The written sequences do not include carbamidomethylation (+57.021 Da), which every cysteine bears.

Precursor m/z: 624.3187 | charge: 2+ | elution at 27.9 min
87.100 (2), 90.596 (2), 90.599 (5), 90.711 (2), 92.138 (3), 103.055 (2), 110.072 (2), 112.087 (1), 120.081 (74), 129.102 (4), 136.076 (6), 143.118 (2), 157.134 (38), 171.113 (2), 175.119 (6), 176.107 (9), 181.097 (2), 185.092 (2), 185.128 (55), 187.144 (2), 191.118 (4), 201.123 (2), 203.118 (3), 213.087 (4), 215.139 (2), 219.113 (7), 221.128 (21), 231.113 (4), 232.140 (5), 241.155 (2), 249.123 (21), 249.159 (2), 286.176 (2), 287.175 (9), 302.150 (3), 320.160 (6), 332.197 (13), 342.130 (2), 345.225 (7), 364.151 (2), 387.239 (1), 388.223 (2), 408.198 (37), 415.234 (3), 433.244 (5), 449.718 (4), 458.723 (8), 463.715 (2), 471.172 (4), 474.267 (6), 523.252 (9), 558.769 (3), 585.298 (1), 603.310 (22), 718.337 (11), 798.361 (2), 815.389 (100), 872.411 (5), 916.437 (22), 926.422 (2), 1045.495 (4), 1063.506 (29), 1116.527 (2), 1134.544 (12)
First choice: IAFTPDEEIGR
Certainty: 99%
Next best: none found
Molecular formula: C55H86N14O19; Matched intensity: 88%; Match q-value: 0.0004; Precursor neutral mass: 1246.623 Da
Ion assignments:
112.087	immonium R-17
120.081	immonium F
143.118	int. IG-28
157.134	a2
171.113	int. IG
175.119	y1
185.092	int. PD-28
185.128	b2
191.118	int. AF-28
213.087	int. PD
219.113	int. AF
221.128	int. FT-28
231.113	int. FT-18
232.140	y2
249.123	int. FT
302.150	int. AFT-18
320.160	int. AFT
332.197	b3
342.130	int. PDE
345.225	y3
408.198	y7(2+)
415.234	b4-18
433.244	b4
449.718	y8-18(2+)
458.723	y8(2+)
471.172	int. PDEE
474.267	y4
523.252	y9-18(2+)
558.769	y10-18(2+)
585.298	y5-18
603.310	y5
718.337	y6
798.361	y7-17
815.389	y7
916.437	y8
1045.495	y9-18
1063.506	y9
1116.527	y10-18
1134.544	y10

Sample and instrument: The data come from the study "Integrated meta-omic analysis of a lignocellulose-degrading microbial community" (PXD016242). Enzyme used for proteolysis: trypsin. Data were collected with HCD fragmentation on Q Exactive.